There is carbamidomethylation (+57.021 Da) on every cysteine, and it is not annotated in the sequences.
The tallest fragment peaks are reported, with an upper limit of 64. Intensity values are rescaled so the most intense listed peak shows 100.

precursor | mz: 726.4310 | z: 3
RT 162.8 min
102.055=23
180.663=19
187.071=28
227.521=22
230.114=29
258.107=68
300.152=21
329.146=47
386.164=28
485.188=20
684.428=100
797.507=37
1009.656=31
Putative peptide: [Formyl]-SAAAGSLIGIGEIVLLPLDVLK
Confidence: about even
Runners-up: none
Precursor neutral mass: 2176.271 Da
Identified fragments:
102.055=23 <immonium E>
180.663=19 <unassigned>
187.071=28 <b2>
227.521=22 <unassigned>
230.114=29 <a3>
258.107=68 <b3>
300.152=21 <IGE internal>
329.146=47 <b4>
386.164=28 <b5>
485.188=20 <unassigned>
684.428=100 <y6>
797.507=37 <y7>
1009.656=31 <y9>

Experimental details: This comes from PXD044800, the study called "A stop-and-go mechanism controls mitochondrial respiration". The sample was obtained from Saccharomyces cerevisiae. Experimental condition: material: mitochondria. Proteolysis was carried out with trypsin. Instrument for these spectra: Orbitrap Exploris 480.